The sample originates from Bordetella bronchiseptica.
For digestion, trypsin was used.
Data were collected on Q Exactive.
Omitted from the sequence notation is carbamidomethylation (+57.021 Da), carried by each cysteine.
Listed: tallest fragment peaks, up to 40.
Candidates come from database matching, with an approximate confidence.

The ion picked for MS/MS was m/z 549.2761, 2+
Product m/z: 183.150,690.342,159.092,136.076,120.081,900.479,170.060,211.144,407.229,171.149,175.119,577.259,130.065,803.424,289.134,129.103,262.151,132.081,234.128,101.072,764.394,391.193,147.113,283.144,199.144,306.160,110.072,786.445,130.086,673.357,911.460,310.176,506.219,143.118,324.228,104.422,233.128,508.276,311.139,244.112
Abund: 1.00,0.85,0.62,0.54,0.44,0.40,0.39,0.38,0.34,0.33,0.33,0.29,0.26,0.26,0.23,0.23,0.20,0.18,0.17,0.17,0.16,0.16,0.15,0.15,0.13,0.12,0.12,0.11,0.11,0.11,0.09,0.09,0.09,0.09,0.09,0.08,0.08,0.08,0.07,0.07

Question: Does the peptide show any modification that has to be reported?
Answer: No, nothing to report.

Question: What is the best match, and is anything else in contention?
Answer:
- WFGAQTPYK: confident

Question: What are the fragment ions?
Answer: y1 = 147.11, y2 = 310.18, y3 = 407.23, y4 = 508.28, y7 = 764.39, y8 = 911.46, y1-18 = 129.10, y1-17 = 130.09, y6-17 = 690.34, a2 = 306.16, Imm-Q = 101.07, Imm-F = 120.08, Imm-Y = 136.08, Imm-W = 159.09
Another precursor seems to contribute: VVPILADESR, charge 2, m/z 549.81; its peaks: y1 = 175.12, b2 = 199.14, y2 = 262.15, y3 = 391.19, y4 = 506.22, y5 = 577.26, y7 = 803.42, y8 = 900.48